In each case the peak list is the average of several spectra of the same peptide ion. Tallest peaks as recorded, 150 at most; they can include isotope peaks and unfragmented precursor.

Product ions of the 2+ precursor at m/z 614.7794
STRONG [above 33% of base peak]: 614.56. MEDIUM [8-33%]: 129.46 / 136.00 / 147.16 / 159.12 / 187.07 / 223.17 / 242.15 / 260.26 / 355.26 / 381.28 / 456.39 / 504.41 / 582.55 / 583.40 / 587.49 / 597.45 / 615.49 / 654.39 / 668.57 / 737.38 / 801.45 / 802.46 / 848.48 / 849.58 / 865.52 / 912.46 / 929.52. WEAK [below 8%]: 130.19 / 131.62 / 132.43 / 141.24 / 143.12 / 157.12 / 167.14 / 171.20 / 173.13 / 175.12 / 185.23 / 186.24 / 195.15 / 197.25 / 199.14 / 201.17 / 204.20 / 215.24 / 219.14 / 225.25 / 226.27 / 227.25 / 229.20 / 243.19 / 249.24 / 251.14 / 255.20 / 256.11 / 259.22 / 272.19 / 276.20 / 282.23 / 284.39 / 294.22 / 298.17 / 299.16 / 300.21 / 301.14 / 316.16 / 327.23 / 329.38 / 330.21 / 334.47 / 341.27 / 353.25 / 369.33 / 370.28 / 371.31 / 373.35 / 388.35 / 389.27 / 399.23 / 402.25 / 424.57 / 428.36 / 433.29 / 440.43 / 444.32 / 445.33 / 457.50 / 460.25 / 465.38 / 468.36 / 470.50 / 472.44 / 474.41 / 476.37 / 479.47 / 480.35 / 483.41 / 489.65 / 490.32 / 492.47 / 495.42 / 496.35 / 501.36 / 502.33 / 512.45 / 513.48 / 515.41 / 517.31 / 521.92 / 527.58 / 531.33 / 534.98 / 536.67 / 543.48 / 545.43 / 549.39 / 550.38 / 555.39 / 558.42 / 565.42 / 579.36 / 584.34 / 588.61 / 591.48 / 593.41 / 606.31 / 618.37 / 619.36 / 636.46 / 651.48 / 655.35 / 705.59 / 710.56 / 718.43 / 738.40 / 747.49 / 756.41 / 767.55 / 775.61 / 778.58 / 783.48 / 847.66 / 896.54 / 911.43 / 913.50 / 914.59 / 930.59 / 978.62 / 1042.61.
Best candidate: GELQM(+15.99)ASDSFK - secure
Elemental formula: C51H81N13O20S | Calculated mass: 1227.5442 Da | Explained intensity: 25% | Order not fixed by the main ion series: G1-E2
Peak identities:
- y1, 147.16
- y2, 294.22
- y3, 381.28
- y4, 496.35
- y5, 583.40
- y6, 654.39
- y7, 801.45
- y8, 929.52
- y9, 1042.61
- b2, 187.07
- b3, 300.21
- b4, 428.36
- b8, 848.48
- y1-NH3, 130.19
- b3-H2O, 282.23
- a2, 159.12
- a3, 272.19
- y5 M+1, 584.34
- y6 M+1, 655.35
- y7 M+1, 802.46
- b8 M+1, 849.58
- y8 M+1, 930.59

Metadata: Taxonomy: Zea mays. Precursors were fragmented using HCD. Fragment m/z values are accurate only to about 0.5.